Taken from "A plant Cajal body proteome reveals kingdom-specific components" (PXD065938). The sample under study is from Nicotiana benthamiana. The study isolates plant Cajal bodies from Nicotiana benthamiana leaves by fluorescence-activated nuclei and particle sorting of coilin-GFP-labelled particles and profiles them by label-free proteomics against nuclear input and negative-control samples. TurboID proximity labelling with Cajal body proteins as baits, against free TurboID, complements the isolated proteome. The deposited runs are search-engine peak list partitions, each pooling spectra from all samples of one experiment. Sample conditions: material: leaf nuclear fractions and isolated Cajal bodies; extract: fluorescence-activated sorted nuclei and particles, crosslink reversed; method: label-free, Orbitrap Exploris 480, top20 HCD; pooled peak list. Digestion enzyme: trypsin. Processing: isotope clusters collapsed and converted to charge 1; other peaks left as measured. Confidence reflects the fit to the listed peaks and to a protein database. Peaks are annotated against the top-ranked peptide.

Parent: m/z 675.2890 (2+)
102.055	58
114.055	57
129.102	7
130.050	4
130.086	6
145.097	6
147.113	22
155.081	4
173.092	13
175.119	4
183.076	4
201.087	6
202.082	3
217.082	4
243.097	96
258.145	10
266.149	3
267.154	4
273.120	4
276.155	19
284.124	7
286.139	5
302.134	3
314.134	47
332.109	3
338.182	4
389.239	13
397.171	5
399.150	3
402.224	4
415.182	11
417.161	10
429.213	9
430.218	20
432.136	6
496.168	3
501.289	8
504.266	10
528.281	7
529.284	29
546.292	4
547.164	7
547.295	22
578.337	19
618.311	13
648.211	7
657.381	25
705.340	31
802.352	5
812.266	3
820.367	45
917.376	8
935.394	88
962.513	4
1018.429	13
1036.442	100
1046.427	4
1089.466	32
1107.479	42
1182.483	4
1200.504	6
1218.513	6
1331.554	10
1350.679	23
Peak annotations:
y9	1036.442
b2	243.097
y8	935.394
E immonium	102.055
b1	114.055
b3	314.134
y7	820.367
y10	1107.479
y10-18	1089.466
y6	705.340
y1	147.113
y2	276.155
y9-18	1018.429
int(AT)	173.092
y3	389.239
y5	618.311
b4	415.182
y2-18	258.145
y4	504.266
int(EATD)	417.161
y8-18	917.376
int(EAT-18)	284.124
y1-18	129.102
y1-17	130.086
y11-18	1218.513
int(EA)	201.087
int(AT-28)	145.097
int(DDSN)	432.136
a3	286.139
y7-18	802.352
b4-18	397.171
int(TD)	217.082
int(AT-18)	155.081
int(EA-18)	183.076
int(SN)	202.082
int(EAT)	302.134
int(TDD)	332.109
ID: (+42.01)-AEATDDSNDIEK
Probability correct: 99%
Alternatives: none
Modified residues: acetylation on the N-terminus
Neutral mass: 1348.563 Da
Order not fixed by the main ion series: none